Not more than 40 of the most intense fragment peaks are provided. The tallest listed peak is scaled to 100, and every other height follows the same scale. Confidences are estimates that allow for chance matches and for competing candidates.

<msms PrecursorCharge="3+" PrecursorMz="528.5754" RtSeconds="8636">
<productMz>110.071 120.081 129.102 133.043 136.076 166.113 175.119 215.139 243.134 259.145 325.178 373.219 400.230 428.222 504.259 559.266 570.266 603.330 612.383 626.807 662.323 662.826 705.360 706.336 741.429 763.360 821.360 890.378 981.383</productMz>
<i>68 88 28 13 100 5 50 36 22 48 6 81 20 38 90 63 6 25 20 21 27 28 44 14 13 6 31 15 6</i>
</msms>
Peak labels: y1 +R (175.12); y3 +PT (373.22); y4 +M (504.26); y5 +V (603.33); y6 +C[Carbamidomethyl] (763.36); b4 (428.22); b5 +M (559.27); b6 +F (706.34); b7 +D (821.36); b8 +C[Carbamidomethyl] (981.38); a4 (400.23); Imm-F (120.08); Imm-C(cam) (133.04)
Peptide candidates:
* RGVDMFDC[Carbamidomethyl]VMPTR 0.99
PTMs: carbamidomethylation on C8 | Mass error: -0.7 ppm | Backbone bonds with an ion: 8 of 12 | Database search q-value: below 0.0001 | From protein: Queuine tRNA-ribosyltransferase (tgt, Q88PL7) | Organism: Pseudomonas putida

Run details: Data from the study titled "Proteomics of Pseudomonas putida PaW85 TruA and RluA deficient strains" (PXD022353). Organism(s): Pseudomonas putida KT2440. Conditions of this sample: strain: PaW85 (KT2440 isogenic); material: whole cells; genotype: rluA deletion; medium: M9 glucose + casamino acids; time: mid-log phase. Cleavage enzyme: trypsin. Instrument of acquisition: LTQ Orbitrap XL.